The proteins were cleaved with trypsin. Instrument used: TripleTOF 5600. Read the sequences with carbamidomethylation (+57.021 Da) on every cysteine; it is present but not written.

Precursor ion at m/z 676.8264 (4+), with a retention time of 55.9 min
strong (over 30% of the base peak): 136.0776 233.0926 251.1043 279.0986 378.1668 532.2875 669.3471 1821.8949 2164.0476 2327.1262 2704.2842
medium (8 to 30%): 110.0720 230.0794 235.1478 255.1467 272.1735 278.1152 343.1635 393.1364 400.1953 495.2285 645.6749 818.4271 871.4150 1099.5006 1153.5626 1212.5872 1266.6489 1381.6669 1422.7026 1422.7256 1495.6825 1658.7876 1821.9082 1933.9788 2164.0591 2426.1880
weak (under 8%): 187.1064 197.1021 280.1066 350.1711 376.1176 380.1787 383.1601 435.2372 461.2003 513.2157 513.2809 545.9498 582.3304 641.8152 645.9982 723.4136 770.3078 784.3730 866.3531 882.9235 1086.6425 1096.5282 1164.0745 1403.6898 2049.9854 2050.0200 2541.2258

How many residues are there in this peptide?
24 residues.

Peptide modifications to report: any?
Nope.

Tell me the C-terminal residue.
R, that is, arginine.

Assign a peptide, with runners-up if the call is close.
YDVYNDLGEGRPILGGNSDHPYPR (prob. 0.99)

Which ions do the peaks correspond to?
y2: 272.1735
y3: 435.2372
y4: 532.2875
y5: 669.3471
y6: 784.3730
y7: 871.4150
y10: 1099.5006
y11: 1212.5872
y13: 1422.7026
y15^2: 818.4271
y15^3: 545.9498
y17: 1821.8949
y18^3: 645.6749
y19: 2050.0200
y20: 2164.0476
y21: 2327.1262
y21^2: 1164.0745
y22: 2426.1880
y23: 2541.2258
b2: 279.0986
b3: 378.1668
b6: 770.3078
y2-17: 255.1467
y9-17^2: 513.2157
b7-17: 866.3531
a2: 251.1043
a3: 350.1711
precursor: 2704.2842
internal-ND: 230.0794
internal-YN: 278.1152
internal-NDL: 343.1635
internal-GEGR: 400.1953
H immonium: 110.0720
Y immonium: 136.0776

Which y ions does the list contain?
y2, y3, y4, y5, y6, y7, y10, y11, y13, y15, y17, y18, y19, y20, y21, y22 and y23.

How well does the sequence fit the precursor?
+3.2 ppm, based on a calculated m/z of 676.8242.

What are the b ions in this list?
b2, b3 and b6.

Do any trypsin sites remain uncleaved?
None.